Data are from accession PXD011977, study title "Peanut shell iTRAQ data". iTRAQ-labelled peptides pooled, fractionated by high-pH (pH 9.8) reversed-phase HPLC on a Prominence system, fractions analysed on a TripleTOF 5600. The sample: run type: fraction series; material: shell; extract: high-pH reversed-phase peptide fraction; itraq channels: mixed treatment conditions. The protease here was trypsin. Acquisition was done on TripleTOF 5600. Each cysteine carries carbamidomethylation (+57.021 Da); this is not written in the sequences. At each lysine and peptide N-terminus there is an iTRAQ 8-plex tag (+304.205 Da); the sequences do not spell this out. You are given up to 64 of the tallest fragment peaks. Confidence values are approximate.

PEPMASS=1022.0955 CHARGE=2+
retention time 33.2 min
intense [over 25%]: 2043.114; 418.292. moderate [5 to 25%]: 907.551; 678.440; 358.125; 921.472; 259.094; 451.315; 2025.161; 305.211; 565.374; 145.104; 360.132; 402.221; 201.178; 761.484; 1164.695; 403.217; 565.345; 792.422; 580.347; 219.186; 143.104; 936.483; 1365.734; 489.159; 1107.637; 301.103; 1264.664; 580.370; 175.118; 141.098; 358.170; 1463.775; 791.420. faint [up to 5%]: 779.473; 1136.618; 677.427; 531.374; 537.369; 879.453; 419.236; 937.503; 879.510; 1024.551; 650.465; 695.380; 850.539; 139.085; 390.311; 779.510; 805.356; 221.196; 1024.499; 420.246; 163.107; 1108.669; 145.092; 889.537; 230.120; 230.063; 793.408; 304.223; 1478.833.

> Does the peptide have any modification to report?
Negative.

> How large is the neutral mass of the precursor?
The value is 2042.176 Da, the product of (m/z − 1.00728) and 2.

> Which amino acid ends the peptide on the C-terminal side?
Lysine, i.e. K.

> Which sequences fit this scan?
LFLTQLSGPSDEK (confident, 99%)

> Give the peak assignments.
418.292 (b1+), 907.551 (b5+), 678.440 (b3+), 451.315 (y1+), 305.211 (cleaved tag), 565.374 (b2+), 761.484 (b4-H2O+), 1164.695 (b8+), 936.483 (y6+), 1365.734 (y10+), 1264.664 (y9+), 580.370 (y2+), 1136.618 (y8+), 537.369 (a2+), 650.465 (a3+), 695.380 (y3+), 779.510 (b4+), 889.537 (b5-H2O+)

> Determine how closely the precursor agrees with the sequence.
The deviation from the calculated m/z of 1022.0827 is +12.5 ppm.

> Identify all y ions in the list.
y1, y2, y3, y6, y8, y9 and y10.

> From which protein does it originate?
SMP-30/Gluconolactonase/LRE-like region domain-containing protein (Ahy_B09g096037, A0A444XHY4), residues 139 to 151.